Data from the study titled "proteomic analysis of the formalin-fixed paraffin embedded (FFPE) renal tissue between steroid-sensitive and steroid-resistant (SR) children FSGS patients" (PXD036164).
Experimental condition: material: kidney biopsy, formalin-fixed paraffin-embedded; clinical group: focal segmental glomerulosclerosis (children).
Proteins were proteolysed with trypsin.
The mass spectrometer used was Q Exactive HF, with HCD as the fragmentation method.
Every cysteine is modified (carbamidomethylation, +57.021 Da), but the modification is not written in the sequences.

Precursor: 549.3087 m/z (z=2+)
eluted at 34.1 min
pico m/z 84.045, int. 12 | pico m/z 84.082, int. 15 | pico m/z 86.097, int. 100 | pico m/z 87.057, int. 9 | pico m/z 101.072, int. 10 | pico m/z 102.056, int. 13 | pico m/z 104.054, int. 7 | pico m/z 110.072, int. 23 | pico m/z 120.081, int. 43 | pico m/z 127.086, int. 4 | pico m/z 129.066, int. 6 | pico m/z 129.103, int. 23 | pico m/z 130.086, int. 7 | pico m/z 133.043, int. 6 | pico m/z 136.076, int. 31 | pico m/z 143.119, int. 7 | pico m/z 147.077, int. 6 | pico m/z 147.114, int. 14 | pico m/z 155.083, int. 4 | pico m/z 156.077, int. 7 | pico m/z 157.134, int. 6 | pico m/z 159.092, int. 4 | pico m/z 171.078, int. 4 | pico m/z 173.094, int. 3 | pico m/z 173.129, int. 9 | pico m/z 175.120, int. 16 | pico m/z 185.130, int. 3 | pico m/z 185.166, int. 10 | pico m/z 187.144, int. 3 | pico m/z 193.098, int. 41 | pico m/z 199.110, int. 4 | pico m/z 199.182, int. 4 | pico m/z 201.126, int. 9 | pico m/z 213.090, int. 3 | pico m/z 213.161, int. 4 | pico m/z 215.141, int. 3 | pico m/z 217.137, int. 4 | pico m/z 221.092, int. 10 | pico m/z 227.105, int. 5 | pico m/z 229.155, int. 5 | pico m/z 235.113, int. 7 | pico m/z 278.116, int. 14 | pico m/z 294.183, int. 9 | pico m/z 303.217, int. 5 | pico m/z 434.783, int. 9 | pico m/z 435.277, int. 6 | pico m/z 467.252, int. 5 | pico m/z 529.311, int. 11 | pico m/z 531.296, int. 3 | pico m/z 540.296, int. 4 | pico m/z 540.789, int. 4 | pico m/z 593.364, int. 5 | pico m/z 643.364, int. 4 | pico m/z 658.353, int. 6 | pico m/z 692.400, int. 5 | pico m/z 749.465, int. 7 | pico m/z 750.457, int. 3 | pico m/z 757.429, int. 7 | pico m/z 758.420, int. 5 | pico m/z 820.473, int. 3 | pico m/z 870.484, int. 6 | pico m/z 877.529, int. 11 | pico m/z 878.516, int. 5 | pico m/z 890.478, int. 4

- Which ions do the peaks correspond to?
  147.114 y1 +K; 294.183 y2 +F; 593.364 y5 +VTV; 749.465 y7 +GV; 877.529 y9 +GA; 221.092 b2 +GY; 278.116 b3 +G; 129.103 y1-H2O; 130.086 y1-NH3; 193.098 a2; 540.296 precursor-H2O^2; 540.789 precursor-NH3^2; 84.082 immonium K-NH3; 120.081 immonium F; 136.076 immonium Y

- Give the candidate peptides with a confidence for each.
  GYGAGVVTVFK [confident]

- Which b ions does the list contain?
  b2 and b3.

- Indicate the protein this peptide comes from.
  ADP-ribosylhydrolase ARH3 (ADPRS, Q9NX46), residues 115 to 125.

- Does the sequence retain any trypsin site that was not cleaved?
  It has none.

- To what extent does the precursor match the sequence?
  That is an error of +10.2 ppm, since the calculated m/z is 549.3031.